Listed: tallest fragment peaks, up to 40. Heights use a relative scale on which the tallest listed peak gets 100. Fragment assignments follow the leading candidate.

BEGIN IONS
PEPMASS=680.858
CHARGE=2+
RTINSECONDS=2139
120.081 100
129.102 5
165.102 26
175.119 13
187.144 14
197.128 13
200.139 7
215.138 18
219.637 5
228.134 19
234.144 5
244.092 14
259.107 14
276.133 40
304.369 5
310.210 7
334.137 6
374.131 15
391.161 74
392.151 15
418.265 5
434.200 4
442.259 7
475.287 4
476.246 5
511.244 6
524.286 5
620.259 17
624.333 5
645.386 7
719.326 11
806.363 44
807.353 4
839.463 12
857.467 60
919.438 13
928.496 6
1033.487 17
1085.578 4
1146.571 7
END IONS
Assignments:
| m/z | ion |
|---|---|
| 175.119 | y_1 |
| 434.200 | y_4 |
| 620.259 | y_6 |
| 719.326 | y_7 |
| 806.363 | y_8 |
| 919.438 | y_9 |
| 1033.487 | y_10 |
| 1146.571 | y_11 |
| 215.138 | b_2 |
| 442.259 | b_4 |
| 197.128 | b_2-H2O |
| 310.210 | b_3-H2O |
| 187.144 | a_2 |
Likeliest peptide: LTLNISVGESGDR - near certain, 99%
Monoisotopic mass: 1359.6994 Da | Intensity explained: 28% | Residues the ladder does not order: L1-T2, G8-E9, S10-D12

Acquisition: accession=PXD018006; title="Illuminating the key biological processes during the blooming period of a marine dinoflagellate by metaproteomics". Species: Prorocentrum donghaiense. Conditions of this sample: material: cells (field phytoplankton); setting: coastal sea, dinoflagellate bloom area; extract: tryptic peptides, high-pH reversed-phase fraction. Proteins were digested with trypsin. Fragmentation: HCD; instrument: Q Exactive HF.